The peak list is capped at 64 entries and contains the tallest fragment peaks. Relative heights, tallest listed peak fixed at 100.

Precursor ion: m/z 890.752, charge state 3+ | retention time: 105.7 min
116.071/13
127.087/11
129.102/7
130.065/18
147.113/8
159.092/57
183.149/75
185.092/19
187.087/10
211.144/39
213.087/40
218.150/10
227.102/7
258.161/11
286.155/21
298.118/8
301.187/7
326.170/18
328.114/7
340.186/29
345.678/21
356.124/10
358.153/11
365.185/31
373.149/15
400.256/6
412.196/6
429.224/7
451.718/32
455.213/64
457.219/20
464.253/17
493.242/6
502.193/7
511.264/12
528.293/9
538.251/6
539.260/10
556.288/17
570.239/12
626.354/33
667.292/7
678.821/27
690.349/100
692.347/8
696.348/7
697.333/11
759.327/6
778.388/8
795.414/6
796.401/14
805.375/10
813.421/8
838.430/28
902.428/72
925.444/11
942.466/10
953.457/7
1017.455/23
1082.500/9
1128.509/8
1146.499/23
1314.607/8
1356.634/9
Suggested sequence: VWGNVGTVEWADPIEDPDPEVM(ox)AK (prob. 98%)
PTMs: oxidation on M22; Chemical formula: C119H176N28O40S; Matched intensity: 88%; Cleavages seen: 15 of 23; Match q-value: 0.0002; From protein: Heterogeneous nuclear ribonucleoprotein Q (SYNCRIP, O60506); Taxon: Homo sapiens; Neutral mass: 2669.234 Da; Stretches of unproven order: V1-W2, G3-N4, G6-V8, W10-D12, P13-I14, P19-E20
Annotation: {"147.113": "y1", "218.150": "y2", "365.185": "y3", "464.253": "y4", "690.349": "y6", "345.678": "y6²⁺", "805.375": "y7", "902.428": "y8", "451.718": "y8²⁺", "1017.455": "y9", "1146.499": "y10", "1356.634": "y12", "678.821": "y12²⁺", "286.155": "b2", "457.219": "b4", "556.288": "b5", "813.421": "b8", "942.466": "b9", "1314.607": "b12", "129.102": "y1-H2O", "301.187": "y3-CH4SO", "400.256": "y4-CH4SO", "626.354": "y6-CH4SO", "838.430": "y8-CH4SO", "953.457": "y9-CH4SO", "1082.500": "y10-CH4SO", "539.260": "b5-NH3", "696.348": "b7-H2O", "697.333": "b7-NH3", "795.414": "b8-H2O", "796.401": "b8-NH3", "925.444": "b9-NH3", "258.161": "a2", "429.224": "a4", "528.293": "a5", "183.149": "int. PI-CO", "185.092": "int. DP-CO", "211.144": "int. PI", "213.087": "int. DP", "227.102": "int. PE", "326.170": "int. DPI", "328.114": "int. DPD", "340.186": "int. PIE", "358.153": "int. WGN", "373.149": "int. WAD", "455.213": "int. DPIE", "502.193": "int. EWAD", "538.251": "int. PDPEV", "667.292": "int. PIEDPD", "159.092": "W immonium"}

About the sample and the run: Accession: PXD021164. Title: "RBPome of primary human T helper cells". Species: Homo sapiens. Experimental condition: material: CD4+ T helper cells (TH0 culture); treatment: UV crosslinking; extract: oligo-dT RNA interactome capture eluate, RNase treated. The digest was prepared with trypsin. Setup: Q Exactive HF, HCD.